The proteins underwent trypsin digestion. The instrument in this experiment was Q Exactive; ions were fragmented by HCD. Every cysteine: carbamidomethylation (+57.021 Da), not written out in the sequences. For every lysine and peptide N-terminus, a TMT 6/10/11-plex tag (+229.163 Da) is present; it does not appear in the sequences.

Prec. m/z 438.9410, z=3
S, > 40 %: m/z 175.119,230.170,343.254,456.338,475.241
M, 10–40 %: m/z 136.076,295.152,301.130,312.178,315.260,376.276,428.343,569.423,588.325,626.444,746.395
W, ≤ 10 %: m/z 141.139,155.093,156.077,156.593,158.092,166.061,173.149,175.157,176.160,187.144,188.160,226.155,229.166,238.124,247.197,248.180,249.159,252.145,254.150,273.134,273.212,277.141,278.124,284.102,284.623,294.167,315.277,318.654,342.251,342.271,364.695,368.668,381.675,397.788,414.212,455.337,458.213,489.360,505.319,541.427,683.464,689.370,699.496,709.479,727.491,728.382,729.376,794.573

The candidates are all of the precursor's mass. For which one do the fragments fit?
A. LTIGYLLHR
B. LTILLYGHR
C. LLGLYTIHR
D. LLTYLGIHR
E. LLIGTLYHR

E - LLIGTLYHR.

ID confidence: 99%
What each peak is: 136.076 is imm(Y) | 156.593 is y2++ | 158.092 is y1-NH3 | 175.119 is y1 | 230.170 is cleaved tag | 238.124 is y3++ | 273.134 is int(YH-CO) | 294.167 is y2-H2O | 295.152 is y2-NH3 | 301.130 is int(YH) | 312.178 is y2 | 315.260 is a1 | 343.254 is b1 | 364.695 is y6-H2O++ | 414.212 is int(LYH) | 428.343 is a2 | 456.338 is b2 | 458.213 is y3-NH3 | 475.241 is y3 | 541.427 is a3 | 569.423 is b3 | 588.325 is y4 | 626.444 is b4 | 689.370 is y5 | 699.496 is a5 | 709.479 is b5-H2O | 727.491 is b5 | 728.382 is y6-H2O | 746.395 is y6